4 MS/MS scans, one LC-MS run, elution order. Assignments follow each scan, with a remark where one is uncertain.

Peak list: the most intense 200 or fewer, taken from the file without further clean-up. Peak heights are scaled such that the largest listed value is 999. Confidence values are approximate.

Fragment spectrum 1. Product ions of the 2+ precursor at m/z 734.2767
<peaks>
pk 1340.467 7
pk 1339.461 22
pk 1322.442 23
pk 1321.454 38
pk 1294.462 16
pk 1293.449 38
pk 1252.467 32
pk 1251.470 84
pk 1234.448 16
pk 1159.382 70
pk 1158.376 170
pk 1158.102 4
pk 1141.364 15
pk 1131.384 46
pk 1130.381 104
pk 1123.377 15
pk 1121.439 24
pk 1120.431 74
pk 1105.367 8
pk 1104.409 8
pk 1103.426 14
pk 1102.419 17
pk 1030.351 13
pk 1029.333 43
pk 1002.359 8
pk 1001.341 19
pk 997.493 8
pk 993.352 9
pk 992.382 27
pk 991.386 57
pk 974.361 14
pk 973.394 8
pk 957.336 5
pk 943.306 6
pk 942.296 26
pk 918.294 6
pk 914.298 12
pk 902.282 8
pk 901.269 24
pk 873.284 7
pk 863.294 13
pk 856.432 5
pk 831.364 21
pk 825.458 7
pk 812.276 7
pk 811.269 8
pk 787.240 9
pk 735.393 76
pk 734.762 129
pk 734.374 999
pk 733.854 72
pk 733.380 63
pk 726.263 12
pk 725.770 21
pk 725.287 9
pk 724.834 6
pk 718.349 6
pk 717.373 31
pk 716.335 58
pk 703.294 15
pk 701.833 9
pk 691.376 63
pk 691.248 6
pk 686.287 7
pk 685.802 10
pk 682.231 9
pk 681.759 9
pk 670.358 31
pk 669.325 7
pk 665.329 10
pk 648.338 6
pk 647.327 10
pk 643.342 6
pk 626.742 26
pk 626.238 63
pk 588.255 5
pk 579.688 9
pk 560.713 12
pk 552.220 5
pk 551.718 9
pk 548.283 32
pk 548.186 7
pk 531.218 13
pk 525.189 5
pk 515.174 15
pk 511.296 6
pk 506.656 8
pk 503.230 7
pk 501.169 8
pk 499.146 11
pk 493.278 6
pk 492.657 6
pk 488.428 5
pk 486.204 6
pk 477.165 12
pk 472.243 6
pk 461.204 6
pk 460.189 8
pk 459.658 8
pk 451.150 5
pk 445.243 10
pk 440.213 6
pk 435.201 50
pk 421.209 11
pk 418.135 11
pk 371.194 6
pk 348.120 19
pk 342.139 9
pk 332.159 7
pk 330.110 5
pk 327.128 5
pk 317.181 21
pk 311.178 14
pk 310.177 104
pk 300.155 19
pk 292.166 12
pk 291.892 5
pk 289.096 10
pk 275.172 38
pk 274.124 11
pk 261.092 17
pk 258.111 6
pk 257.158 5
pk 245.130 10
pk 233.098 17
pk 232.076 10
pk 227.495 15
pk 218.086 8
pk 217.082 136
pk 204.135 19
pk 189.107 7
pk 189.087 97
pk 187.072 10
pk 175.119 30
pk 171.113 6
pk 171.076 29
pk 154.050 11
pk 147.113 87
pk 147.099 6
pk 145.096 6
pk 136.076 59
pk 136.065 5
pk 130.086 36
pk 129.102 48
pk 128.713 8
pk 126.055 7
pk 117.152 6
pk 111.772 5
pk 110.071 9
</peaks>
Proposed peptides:
#1 SEMEC(cam)QNQEYK with a sodium ion in place of a proton (+21.982 Da) (unlocalised) [fairly confident]
Precursor neutral mass: 1466.539 Da
Identified fragments: 1158.376 b9, 217.082 b2, 310.177 y2, 1130.381 a9, 189.087 a2, 147.113 y1, 1251.470 y9, 1120.431 y8, 1159.382 b9 isotope, 626.238 y9(2+), 136.076 Imm-Y, 991.386 y7, 129.102 y1-H2O, 1131.384 a9 isotope, 1293.449 a10, 1321.454 b10, 130.086 y1-NH3, 1252.467 y9 isotope, 992.382 y7 isotope, 626.742 y9(2+) isotope, 1121.439 y8 isotope, 725.770 precursor-NH3(2+), 831.364 y6, 348.120 b3, 261.092 EM internal, 1102.419 y8-H2O, 1234.448 y9-NH3, 1294.462 a10 isotope, 1141.364 b9-NH3, 703.294 y5, 974.361 y7-NH3, 1103.426 y8-H2O isotope, 311.178 y2 isotope, 560.713 y8(2+), 292.166 y2-H2O, 477.165 b4, 418.135 EC(cam)Q internal, 289.096 C(cam)Q internal, 725.287 precursor-H2O(2+), 681.759 y10-H2O(2+), 551.718 y8-H2O(2+), 973.394 y7-H2O, 218.086 b2 isotope, 686.287 y5-NH3, 461.204 y3, 330.110 b3-H2O, 552.220 y8-H2O(2+) isotope

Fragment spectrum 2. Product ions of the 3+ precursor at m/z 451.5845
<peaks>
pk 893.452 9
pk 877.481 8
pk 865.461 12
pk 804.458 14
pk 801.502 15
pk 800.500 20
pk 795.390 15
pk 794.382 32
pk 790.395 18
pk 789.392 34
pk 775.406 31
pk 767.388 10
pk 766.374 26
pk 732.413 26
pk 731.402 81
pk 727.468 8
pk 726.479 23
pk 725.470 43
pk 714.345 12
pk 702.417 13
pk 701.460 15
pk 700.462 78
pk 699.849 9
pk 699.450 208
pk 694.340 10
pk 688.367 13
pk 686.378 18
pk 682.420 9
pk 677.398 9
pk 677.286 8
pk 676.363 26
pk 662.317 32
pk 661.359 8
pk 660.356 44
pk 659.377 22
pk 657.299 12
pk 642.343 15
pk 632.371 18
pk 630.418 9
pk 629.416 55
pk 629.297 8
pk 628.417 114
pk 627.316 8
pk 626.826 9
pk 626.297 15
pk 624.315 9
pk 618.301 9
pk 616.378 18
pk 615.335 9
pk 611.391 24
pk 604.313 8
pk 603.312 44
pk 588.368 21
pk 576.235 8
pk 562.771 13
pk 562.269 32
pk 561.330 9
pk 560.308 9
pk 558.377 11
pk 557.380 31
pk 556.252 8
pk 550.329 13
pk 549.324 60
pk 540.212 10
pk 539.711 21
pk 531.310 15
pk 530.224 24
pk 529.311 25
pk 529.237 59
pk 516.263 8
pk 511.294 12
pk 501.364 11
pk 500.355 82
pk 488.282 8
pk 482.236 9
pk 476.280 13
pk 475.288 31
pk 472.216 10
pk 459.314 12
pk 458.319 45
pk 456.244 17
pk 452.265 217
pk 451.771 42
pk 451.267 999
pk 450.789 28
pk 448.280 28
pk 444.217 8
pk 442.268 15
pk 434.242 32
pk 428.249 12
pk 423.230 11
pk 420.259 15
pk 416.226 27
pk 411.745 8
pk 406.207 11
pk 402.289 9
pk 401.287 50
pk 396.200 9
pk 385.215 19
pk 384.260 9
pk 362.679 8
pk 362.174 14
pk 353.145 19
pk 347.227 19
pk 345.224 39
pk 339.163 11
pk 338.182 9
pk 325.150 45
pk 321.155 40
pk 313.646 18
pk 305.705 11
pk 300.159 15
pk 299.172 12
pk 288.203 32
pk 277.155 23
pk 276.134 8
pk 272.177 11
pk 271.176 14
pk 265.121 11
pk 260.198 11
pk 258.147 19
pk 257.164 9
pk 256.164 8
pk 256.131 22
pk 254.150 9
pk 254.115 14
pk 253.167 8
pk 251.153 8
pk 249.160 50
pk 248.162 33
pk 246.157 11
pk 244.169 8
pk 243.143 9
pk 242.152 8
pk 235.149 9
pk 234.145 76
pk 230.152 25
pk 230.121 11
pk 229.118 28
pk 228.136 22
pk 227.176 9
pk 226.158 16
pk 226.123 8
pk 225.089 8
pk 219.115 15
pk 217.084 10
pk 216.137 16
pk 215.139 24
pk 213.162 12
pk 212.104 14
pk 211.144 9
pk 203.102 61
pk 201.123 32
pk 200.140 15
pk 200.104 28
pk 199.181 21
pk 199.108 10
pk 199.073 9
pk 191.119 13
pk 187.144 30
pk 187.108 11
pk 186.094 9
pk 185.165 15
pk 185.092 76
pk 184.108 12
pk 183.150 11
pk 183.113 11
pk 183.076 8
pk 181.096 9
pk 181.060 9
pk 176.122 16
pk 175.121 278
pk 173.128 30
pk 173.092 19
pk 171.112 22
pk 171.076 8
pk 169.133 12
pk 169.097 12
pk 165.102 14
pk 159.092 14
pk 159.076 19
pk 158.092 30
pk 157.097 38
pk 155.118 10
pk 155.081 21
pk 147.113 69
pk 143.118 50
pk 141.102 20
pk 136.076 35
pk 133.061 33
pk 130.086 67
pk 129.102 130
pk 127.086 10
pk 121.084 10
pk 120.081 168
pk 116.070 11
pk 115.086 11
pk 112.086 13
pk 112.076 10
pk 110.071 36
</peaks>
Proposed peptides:
#1 TKVEAFQTTISK [fairly confident]
Molecular formula: C60H101N15O20 | Mass error: -2.3 ppm | Cleavages seen: 7 of 11 | Precursor neutral mass: 1351.732 Da
Identified fragments: 120.081 Imm-F, 129.102 y1-H2O, 234.145 y2, 147.113 y1, 130.086 y1-NH3, 549.324 y5, 660.356 y6-NH3, 448.280 y4, 676.363 b6, 230.152 b2, 659.377 y6-H2O, 347.227 y3, 216.137 y2-H2O, 531.310 y5-H2O, 550.329 y5 isotope, 511.294 b5-H2O, 121.084 Imm-F isotope, 560.308 b10(2+), 235.149 y2 isotope, 661.359 y6-NH3 isotope, 877.481 y8-H2O

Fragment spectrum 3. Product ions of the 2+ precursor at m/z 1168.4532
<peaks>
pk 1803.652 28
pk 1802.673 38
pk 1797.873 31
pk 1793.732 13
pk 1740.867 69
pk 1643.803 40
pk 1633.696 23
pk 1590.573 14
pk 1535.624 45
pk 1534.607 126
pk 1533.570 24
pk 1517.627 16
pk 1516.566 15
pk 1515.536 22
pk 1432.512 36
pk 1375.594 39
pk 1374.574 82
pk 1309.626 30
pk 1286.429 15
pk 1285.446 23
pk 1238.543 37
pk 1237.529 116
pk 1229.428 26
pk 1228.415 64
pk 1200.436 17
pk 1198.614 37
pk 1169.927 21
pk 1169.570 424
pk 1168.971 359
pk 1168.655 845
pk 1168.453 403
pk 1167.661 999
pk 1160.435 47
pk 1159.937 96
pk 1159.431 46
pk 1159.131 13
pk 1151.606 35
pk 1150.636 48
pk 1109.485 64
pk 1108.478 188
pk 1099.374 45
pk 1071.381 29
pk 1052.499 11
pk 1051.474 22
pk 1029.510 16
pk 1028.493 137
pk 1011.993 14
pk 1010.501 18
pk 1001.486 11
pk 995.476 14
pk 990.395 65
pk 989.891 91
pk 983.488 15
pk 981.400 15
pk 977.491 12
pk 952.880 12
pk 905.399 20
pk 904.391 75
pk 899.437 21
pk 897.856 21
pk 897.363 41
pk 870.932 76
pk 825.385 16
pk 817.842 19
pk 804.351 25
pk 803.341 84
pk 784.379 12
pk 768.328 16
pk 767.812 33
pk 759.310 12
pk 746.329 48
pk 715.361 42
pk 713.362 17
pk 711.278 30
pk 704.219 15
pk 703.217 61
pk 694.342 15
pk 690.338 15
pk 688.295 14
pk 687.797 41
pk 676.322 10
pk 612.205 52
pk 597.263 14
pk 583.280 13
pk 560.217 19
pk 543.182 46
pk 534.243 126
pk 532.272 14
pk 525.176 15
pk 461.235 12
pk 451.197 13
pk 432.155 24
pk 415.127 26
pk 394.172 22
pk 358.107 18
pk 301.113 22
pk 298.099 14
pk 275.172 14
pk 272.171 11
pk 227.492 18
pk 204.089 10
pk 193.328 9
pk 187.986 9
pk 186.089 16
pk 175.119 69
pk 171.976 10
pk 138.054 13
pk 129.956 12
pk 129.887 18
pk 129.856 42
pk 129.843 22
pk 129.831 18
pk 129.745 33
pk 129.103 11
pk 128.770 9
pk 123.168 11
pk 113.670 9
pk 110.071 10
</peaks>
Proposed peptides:
#1 C(pyrocam)VDGQC(cam)VC(cam)HEGFTGPDC(cam)AQR [leaning]
Precursor neutral mass: 2334.892 Da
Identified fragments: 1168.453 precursor(2+), 1108.478 y10, 1534.607 y13, 534.243 y4, 1237.529 y11, 1159.937 precursor-NH3(2+), 989.891 y17(2+), 803.341 y7, 1374.574 y12, 904.391 y8, 175.119 y1, 990.395 y17(2+) isotope, 1228.415 b10, 1109.485 y10 isotope, 703.217 b6, 746.329 y6, 1160.435 precursor-NH3(2+) isotope, 1159.431 precursor-H2O(2+), 543.182 b5, 1099.374 b9, 1535.624 y13 isotope, 687.797 y12(2+), 897.363 y15(2+), 1802.673 b16, 1238.543 y11 isotope, 1432.512 b12, 767.812 y13(2+), 1071.381 a9, 1229.428 b10 isotope, 415.127 b4, 804.351 y7 isotope, 1533.570 b13, 1285.446 b11, 1633.696 y14, 1051.474 y9, 1515.536 b13-H2O, 301.113 DGQ internal, 905.399 y8 isotope, 358.107 b3, 186.089 GQ internal, 525.176 b5-H2O, 981.400 y17-NH3(2+), 704.219 b6 isotope, 298.099 C(cam)H internal, 688.295 y12(2+) isotope, 1590.573 b14, 1793.732 y15, 952.880 y16-NH3(2+), 759.310 y13-NH3(2+), 110.071 Imm-H

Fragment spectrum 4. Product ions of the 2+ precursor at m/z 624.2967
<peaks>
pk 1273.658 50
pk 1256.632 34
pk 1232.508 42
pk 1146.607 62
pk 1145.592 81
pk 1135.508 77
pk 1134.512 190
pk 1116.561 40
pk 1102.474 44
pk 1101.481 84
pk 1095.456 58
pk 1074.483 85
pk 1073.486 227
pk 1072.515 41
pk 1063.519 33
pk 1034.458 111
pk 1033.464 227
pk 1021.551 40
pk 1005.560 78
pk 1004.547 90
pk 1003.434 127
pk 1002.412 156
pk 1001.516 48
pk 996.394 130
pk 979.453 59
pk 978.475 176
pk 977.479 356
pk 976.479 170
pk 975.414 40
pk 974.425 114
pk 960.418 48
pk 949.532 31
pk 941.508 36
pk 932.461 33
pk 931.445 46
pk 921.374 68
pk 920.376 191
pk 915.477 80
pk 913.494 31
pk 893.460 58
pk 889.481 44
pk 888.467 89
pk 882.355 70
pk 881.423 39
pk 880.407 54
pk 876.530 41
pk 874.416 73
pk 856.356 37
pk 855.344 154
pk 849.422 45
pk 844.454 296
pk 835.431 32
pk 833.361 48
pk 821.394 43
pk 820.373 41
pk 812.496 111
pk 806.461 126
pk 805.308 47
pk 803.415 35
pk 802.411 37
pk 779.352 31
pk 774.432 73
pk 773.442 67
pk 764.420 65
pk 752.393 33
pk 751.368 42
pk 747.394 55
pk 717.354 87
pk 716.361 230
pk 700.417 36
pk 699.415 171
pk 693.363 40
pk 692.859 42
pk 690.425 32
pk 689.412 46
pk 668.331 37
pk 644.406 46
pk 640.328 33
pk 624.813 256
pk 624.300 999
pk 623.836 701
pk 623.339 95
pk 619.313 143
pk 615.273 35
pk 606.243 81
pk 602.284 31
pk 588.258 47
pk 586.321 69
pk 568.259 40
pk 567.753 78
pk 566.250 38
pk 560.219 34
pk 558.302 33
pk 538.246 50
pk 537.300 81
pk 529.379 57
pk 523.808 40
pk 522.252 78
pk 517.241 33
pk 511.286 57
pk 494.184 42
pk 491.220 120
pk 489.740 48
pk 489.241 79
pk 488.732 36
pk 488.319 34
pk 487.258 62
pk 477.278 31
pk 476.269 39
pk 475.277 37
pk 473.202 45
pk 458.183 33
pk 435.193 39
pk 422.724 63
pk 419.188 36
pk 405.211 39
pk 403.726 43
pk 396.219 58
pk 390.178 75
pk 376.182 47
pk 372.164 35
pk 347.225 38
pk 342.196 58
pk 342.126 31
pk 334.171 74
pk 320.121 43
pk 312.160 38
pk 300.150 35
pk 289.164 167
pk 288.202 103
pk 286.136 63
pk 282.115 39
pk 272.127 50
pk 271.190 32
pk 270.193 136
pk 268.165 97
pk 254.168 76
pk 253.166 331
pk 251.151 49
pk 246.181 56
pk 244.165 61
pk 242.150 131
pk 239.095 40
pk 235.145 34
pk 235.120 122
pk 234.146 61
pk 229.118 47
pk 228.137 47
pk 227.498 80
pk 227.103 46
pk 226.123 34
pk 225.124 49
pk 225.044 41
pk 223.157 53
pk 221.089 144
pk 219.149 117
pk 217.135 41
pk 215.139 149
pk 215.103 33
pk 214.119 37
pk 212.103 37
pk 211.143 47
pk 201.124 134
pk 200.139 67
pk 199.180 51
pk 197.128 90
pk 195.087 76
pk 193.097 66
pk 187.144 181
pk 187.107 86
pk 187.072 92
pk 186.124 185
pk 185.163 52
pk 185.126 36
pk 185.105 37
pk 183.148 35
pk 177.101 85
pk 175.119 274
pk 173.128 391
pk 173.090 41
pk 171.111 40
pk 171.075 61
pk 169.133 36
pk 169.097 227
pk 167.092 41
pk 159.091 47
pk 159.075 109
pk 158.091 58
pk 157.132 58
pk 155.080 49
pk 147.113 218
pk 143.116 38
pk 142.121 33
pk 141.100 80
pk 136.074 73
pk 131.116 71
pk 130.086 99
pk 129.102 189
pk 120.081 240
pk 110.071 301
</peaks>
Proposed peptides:
#1 LTLSC(cam)EEFVK with a sodium ion in place of a proton (+21.982 Da) (unlocalised) [fairly confident]
Precursor neutral mass: 1246.579 Da
Identified fragments: 624.300 precursor(2+), 120.081 Imm-F, 1033.464 y8, 1073.486 a9, 147.113 y1, 920.376 y7, 1134.512 y9, 129.102 y1-H2O, 187.144 a2, 1002.412 b8, 855.344 b7, 215.139 b2, 974.425 a8, 1034.458 y8 isotope, 130.086 y1-NH3, 197.128 b2-H2O, 1074.483 a9 isotope, 1101.481 b9, 567.753 y9(2+), 1135.508 y9 isotope, 921.374 y7 isotope, 246.181 y2, 833.361 y6, 568.259 y9(2+) isotope, 517.241 y8(2+)

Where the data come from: Material from Bos taurus was analysed. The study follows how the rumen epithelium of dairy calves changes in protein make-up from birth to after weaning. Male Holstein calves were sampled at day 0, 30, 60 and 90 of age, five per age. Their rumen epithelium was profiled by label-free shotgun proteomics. Conditions of this sample: strain: Holstein; material: rumen epithelium. The peptides result from digestion with trypsin. Mass spectrometer: Q Exactive HF. Fragmentation method: HCD.